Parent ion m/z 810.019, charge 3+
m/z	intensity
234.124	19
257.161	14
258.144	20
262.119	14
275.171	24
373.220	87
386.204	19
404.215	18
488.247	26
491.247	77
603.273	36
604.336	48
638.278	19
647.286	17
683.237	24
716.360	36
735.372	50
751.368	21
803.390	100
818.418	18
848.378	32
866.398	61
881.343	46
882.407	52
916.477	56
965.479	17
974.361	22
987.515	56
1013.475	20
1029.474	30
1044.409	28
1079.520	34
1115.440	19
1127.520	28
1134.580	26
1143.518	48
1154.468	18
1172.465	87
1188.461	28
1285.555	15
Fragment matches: 275.17: y2; 404.22: y3; 491.25: y4; 604.34: y5; 735.37: y6; 882.41: y7; 1029.47: y8; 1143.52: y9; 881.34: b7; 1044.41: b8; 1115.44: b9; 1172.47: b10; 1285.56: b11; 257.16: y2-H2O; 258.14: y2-NH3; 386.20: y3-H2O; 965.48: y8-CH4SO; 1079.52: y9-CH4SO; 234.12: internal-NF-CO; 262.12: internal-NF
Candidates, best first:
* TPHDEWDYAGINFM[Oxidation]MLSEQK (moderate)
* TPHDEWDYAGINFMM[Oxidation]LSEQK (very low)
The doubt is over which residue is modified.
Precursor neutral mass: 2427.035 Da

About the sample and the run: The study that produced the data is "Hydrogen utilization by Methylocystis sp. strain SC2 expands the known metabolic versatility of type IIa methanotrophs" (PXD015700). Sample: Methylocystis hydrogenophila. Conditions of this sample: strain: SC2; material: cells. Enzymatic digestion was performed using trypsin. Data were collected on Q Exactive.